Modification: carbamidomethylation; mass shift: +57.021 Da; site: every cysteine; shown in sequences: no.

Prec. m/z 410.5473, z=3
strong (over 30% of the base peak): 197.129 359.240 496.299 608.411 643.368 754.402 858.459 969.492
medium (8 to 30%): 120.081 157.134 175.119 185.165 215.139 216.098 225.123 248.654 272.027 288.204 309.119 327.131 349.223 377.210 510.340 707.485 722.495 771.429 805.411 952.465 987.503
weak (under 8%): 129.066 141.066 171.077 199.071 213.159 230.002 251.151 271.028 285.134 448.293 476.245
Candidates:
* ELESQFHALR 99%
Modified residues: none | Theoretical neutral mass: 1228.6200 Da | Precursor mass error: +0.0 ppm | Intensity explained: 59% | Bonds covered: 8 of 9 | Protein: DnaJ homolog subfamily C member 13 isoform X1 (LOC113505489, A0A7E5WT66) | Species: Trichoplusia ni | Observed mass: 1228.620 Da
Fragment annotation: y1 (175.12) | y2 (288.20) | y3 (359.24) | y4 (496.30) | y4++ (248.65) | y5 (643.37) | y6 (771.43) | y7 (858.46) | y8 (987.50) | y6-NH3 (754.40) | y8-H2O (969.49) | b2-H2O (225.12) | a2 (215.14) | internal SQ (216.10) | internal FH (285.13) | F immonium (120.08)

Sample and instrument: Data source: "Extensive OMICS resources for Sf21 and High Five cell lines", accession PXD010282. Organisms in this study: Spodoptera frugiperda and Trichoplusia ni. Sample conditions: strain: High Five; material: cells; extract: tryptic peptides, high pH reversed-phase prefractionated; method: MaxQuant Andromeda peak list, HCD FTMS. The protease used was trypsin. Charge deconvolution was applied to those fragments whose charge was readable.